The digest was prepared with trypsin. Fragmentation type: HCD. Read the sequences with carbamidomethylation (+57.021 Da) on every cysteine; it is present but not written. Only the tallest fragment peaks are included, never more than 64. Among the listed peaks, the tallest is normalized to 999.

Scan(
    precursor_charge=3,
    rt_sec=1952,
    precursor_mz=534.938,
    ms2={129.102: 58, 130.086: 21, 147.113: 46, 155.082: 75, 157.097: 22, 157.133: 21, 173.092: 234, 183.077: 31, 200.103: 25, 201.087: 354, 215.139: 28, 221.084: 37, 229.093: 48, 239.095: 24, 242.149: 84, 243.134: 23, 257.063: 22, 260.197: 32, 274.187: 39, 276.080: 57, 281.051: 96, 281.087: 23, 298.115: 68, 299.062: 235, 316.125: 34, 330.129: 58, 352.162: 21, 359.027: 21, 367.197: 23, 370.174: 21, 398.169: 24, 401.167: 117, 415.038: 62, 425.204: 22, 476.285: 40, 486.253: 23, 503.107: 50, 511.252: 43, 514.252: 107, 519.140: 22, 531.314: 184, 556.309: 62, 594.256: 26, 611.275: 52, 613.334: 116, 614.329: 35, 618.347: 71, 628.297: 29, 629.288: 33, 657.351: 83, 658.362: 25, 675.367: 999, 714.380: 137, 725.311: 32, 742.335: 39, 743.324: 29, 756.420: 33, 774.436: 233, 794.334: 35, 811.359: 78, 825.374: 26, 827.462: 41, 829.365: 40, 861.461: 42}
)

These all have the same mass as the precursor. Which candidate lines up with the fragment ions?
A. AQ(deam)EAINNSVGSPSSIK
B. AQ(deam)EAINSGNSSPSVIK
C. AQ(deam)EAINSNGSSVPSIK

Final answer: A, AQ(deam)EAINNSVGSPSSIK. Tally of matched b and y ions: 14 for A, 7 for B and 9 for C.

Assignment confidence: 99%
Peak labels: y7 675.367, b2 201.087, a2 173.092, y8 774.436, y5 531.314, b4 401.167, b5 514.252, y7-H2O 657.351, b8-H2O 811.359, y6 618.347, int. NNS-H2O 298.115, b3 330.129, y1-H2O 129.102, b6-NH3 611.275, int. NN 229.093, y1 147.113, y9 861.461, b8 829.365, b7 742.335, int. NNS 316.125, y8-H2O 756.420, b7-NH3 725.311, y2 260.197, b2-H2O 183.077, b6 628.297, a5 486.253, int. VG 157.097, y1-NH3 130.086